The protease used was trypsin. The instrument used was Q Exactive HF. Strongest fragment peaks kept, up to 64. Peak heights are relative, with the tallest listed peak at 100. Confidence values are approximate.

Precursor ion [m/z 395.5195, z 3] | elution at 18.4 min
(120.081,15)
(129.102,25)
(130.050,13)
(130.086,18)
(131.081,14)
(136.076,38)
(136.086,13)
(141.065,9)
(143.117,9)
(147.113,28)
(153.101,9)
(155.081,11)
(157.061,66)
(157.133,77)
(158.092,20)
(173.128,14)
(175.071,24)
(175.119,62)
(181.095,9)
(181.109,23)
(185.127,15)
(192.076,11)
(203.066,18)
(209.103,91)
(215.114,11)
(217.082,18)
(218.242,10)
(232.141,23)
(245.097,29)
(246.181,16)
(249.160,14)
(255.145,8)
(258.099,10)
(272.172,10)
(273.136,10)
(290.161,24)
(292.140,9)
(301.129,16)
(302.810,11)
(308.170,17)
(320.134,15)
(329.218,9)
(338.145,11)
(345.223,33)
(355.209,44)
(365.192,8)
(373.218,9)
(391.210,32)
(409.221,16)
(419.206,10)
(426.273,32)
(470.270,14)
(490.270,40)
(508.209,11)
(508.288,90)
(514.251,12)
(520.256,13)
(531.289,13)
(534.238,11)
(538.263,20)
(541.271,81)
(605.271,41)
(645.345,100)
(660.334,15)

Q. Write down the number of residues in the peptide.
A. The peptide is 10 residues long.

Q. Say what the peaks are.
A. 136.076 [Imm-Y], 158.092 [y1-17], 175.071 [a2], 175.119 [y1], 203.066 [b2], 215.114 [y2-17], 232.141 [y2], 320.134 [int(EAH-18)], 338.145 [int(EAH)], 345.223 [y3], 508.288 [y4], 645.345 [y5]

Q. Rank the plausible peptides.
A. SDEAHHYLGR (prob. 99%)
Probably mixed in: HAVTEASPM[Oxidation]VK [z=3] - 147.113 [y1], 209.103 [b2], 246.181 [y2], 308.170 [b3], 409.221 [b4], 490.270 [y4], 538.263 [b5]